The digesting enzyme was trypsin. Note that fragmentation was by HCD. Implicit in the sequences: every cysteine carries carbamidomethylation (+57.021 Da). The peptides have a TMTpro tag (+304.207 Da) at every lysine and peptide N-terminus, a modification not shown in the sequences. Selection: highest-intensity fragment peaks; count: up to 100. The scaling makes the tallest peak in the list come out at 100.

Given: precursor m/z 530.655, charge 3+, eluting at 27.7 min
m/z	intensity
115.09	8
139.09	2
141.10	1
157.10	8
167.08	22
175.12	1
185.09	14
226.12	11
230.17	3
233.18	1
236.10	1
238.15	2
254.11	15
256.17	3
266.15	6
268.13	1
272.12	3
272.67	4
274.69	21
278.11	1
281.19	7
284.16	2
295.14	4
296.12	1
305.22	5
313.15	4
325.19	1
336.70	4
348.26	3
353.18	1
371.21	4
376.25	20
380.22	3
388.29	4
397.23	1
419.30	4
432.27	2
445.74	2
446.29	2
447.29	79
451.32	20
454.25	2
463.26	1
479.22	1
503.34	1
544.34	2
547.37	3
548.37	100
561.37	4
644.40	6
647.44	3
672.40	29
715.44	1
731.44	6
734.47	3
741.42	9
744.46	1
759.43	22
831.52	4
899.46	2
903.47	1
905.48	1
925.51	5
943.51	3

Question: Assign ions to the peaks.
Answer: y1 = 451.32, y2 = 548.37, y2(2+) = 274.69, y3 = 647.44, y4 = 734.47, y5 = 831.52, b1 = 376.25, b2 = 447.29, b3 = 544.34, b4 = 672.40, b5 = 759.43, b7 = 943.51, b5-18 = 741.42, b7-18 = 925.51, a1 = 348.26, a2 = 419.30, a4 = 644.40, a5 = 731.44, internal SP-28 = 157.10, internal SP-18 = 167.08, internal SP = 185.09, internal PQ = 226.12, internal SPS-18 = 254.11, internal PSV-18 = 266.15, internal SPS = 272.12, internal PSV = 284.16, internal PQS-18 = 295.14, internal PQS = 313.15, cleaved tag = 305.22

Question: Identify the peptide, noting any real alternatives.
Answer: AAPQSPSVPK (confident)

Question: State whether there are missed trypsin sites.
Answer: No missed sites.

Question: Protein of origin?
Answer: Nuclear pore complex protein Nup155 (NUP155, O75694), residues 988 to 997.

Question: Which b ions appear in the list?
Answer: b1, b2, b3, b4, b5 and b7.

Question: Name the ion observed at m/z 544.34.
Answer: Identity of m/z 544.34: b3 - the first 3 residues (AAP), charge 1+.